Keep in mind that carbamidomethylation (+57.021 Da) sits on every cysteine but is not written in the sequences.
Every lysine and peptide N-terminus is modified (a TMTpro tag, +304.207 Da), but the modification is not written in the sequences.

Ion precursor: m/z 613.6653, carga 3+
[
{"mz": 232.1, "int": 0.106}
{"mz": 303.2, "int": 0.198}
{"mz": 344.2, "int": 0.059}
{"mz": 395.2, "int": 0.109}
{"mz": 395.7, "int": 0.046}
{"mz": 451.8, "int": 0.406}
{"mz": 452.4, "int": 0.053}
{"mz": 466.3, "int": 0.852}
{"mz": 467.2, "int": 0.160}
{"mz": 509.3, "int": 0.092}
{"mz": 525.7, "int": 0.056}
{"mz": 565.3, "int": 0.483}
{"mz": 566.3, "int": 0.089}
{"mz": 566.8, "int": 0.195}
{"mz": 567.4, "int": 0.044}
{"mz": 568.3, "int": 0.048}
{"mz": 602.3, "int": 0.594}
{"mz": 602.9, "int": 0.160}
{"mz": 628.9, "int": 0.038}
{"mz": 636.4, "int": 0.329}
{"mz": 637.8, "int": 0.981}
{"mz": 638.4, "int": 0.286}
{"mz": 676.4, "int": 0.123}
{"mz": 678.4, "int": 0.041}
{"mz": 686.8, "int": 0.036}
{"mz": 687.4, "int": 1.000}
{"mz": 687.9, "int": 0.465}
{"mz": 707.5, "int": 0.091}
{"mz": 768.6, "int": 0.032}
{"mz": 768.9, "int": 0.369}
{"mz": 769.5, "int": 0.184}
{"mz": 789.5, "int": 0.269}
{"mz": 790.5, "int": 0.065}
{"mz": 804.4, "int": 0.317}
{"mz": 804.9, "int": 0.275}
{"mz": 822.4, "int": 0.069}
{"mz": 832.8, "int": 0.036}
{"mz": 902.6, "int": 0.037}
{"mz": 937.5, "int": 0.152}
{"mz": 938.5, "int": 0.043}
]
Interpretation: IEEILDDAAVYAGR (confident, 99%)
Modifications: only the fixed ones
Theoretical neutral mass: 1837.9746 Da
Error: -0.3 ppm
Bonds covered: 11 of 13
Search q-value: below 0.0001
Source protein: Enolase (eno, A0ABY3WSE9)
Protein's organism: Streptomyces formicae
Measured neutral mass: 1837.974 Da
Annotated peaks: 232.1 is y2 | 303.2 is y3 | 395.2 is b4++ | 451.8 is b5++ | 466.3 is y4 | 467.2 is y4 isotope | 509.3 is b6++ | 525.7 is y10++ | 565.3 is y5 | 566.3 is y5 isotope | 566.8 is b7++ | 602.3 is b8++ | 628.9 is b9-H2O++ | 636.4 is y6 | 637.8 is b9++ | 676.4 is b3 | 678.4 is b10-H2O++ | 687.4 is b10++ | 707.5 is y7 | 768.9 is b11++ | 789.5 is b4 | 790.5 is b4 isotope | 804.4 is b12++ | 822.4 is y8 | 832.8 is b13++ | 902.6 is b5 | 937.5 is y9 | 938.5 is y9 isotope

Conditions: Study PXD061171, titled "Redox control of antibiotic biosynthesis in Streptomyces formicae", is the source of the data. Derived from Streptomyces formicae. The sample: material: whole-cell biomass; medium: SFM agar; time: 5 days growth. Digestion: trypsin. The spectra come from Orbitrap Eclipse, and fragmentation was by CID. Fragment tolerance: 0.5 m/z.